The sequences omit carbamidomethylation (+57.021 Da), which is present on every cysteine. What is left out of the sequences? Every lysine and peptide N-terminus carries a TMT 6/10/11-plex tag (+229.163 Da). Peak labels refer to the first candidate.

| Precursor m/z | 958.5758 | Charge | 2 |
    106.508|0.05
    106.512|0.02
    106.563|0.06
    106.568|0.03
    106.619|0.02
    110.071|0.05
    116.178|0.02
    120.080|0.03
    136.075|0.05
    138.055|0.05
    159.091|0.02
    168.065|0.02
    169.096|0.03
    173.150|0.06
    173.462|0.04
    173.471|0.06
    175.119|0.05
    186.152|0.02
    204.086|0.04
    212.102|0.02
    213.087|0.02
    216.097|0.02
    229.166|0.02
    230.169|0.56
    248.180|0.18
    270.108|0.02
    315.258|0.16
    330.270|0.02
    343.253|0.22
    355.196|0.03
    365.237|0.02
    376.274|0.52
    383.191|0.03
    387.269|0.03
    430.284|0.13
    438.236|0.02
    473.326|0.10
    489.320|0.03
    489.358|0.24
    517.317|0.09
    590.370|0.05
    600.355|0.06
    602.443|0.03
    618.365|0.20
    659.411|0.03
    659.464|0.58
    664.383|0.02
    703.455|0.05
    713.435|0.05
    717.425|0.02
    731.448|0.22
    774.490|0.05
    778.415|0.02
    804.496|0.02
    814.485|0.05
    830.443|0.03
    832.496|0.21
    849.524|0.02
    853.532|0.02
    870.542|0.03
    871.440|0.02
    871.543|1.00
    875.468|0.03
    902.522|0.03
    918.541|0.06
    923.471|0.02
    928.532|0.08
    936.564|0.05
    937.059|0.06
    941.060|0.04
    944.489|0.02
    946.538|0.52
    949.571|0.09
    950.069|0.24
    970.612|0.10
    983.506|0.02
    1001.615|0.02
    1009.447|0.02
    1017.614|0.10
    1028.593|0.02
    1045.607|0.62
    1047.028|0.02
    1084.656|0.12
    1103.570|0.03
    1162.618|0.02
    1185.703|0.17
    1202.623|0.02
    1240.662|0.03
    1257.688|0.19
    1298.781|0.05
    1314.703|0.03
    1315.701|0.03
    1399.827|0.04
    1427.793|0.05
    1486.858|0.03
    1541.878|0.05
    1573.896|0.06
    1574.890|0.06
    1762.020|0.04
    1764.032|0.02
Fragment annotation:
- y1 +K, 376.274
- y2 +I, 489.358
- y3 +I, 602.443
- y4 +G, 659.464
- y5 +D, 774.490
- y6 +P, 871.543
- y7 +V, 970.612
- y8 +N, 1084.656
- y9 +T, 1185.703
- y10 +L, 1298.781
- y11 +T, 1399.827
- y12 +S, 1486.858
- y13 +S, 1573.896
- b1 +I, 343.253
- b2 +S, 430.284
- b3 +S, 517.317
- b4 +T, 618.365
- b5 +L, 731.448
- b6 +T, 832.496
- b7 +N, 946.538
- b8 +V, 1045.607
- b10 +PD, 1257.688
- b11 +G, 1314.703
- b12 +I, 1427.793
- y6-18, 853.532
- b4-18, 600.355
- b5-18, 713.435
- b6-18, 814.485
- b7-18, 928.532
- b10-17, 1240.662
- a1, 315.258
- a3, 489.320
- a4, 590.370
- a5, 703.455
- a6, 804.496
- a7, 918.541
- a8, 1017.614
- parent-18^2+, 949.571
- parent-17^2+, 950.069
- PD internal, 213.087
- TN internal, 216.097
- PDG internal, 270.108
- PDGI internal, 383.191
- whole tag, 230.169
- b11 13C, 1315.701
- y13 13C, 1574.890
Assignment: ISSTLTNVPDGIIK, 0.99
Calculated monoisotopic mass: 1915.1396 Da
Matched intensity: 80%
Bonds covered: 13 of 13
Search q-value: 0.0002
Taxon: Chaetomium thermophilum
Precursor neutral mass: 1915.137 Da
Residues the ladder does not order: none

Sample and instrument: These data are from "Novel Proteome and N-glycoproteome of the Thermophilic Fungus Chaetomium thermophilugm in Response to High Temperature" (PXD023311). The sample analysed here came from Thermochaetoides thermophila. Sample details: strain: CGMCC 3.17990; material: mycelium; medium: CCM medium; time: 3 days growth; temperature: 30, 50 and 55 °C mixed in one TMT set; fraction: 14. Digestion of the proteins employed trypsin. Spectra from Q Exactive Plus, fragmentation method HCD.